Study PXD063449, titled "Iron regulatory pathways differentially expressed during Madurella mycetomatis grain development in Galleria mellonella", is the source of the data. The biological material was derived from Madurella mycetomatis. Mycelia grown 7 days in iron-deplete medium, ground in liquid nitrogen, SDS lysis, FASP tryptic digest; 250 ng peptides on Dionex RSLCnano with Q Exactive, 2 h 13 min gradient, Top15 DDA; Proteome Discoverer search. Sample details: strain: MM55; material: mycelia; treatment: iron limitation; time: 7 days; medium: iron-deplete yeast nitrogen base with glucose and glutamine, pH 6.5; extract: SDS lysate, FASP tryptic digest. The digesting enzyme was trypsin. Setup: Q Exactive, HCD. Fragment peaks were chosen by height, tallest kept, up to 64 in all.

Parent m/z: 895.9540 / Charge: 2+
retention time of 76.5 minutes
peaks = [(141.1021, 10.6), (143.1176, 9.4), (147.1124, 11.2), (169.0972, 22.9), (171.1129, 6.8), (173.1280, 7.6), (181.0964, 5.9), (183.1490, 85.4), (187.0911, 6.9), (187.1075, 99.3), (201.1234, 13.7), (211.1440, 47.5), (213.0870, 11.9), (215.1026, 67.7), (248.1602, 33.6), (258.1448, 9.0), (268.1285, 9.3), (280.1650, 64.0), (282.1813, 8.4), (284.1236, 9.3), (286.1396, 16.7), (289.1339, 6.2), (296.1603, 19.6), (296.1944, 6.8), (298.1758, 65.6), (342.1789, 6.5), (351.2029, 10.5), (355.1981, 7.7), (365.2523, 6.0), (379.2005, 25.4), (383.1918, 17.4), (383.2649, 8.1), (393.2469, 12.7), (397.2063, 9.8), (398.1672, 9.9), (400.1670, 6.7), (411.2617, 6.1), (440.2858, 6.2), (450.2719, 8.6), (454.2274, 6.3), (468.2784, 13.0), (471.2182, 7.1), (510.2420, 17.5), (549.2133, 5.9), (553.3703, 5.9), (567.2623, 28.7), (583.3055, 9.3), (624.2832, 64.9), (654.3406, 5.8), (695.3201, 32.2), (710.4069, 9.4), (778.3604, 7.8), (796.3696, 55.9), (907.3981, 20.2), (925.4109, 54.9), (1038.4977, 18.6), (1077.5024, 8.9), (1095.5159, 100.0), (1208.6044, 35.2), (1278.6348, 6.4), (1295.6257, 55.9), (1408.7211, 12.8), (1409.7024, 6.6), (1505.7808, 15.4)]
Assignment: DVAPLSLGIETAGGMMTK
Confidence: almost certain, 99%
Calculated monoisotopic mass: 1789.8954 Da | Precursor mass error: -1.1 ppm | Explained intensity: 85% | Bonds covered: 16 of 17 | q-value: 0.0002 | Protein match: Heat shock 70 kDa protein (MMYC01_202034, A0A175WDC7) | Protein positions: 384-401 | Species: Madurella mycetomatis | Specificity: one end was not made by the enzyme | Residues the ladder does not order: D1-V2
Peak annotations:
141.1021 AP-CO internal
143.1176 VA-CO internal
147.1124 y1
169.0972 AP internal
171.1129 VA internal
173.1280 LS-CO internal
183.1490 PL-CO internal
187.1075 a2
201.1234 LS internal
211.1440 PL internal
215.1026 b2
248.1602 y2
258.1448 a3
268.1285 b3-H2O
280.1650 PLS-H2O internal
282.1813 APL internal
286.1396 b3
298.1758 PLS internal
355.1981 a4
379.2005 y3
383.1918 b4
411.2617 PLSL internal
468.2784 PLSLG internal
510.2420 y4
567.2623 y5
583.3055 b6
624.2832 y6
695.3201 y7
778.3604 y8-H2O
796.3696 y8
907.3981 y9-H2O
925.4109 y9
1038.4977 y10
1077.5024 y11-H2O
1095.5159 y11
1208.6044 y12
1295.6257 y13
1408.7211 y14
1505.7808 y15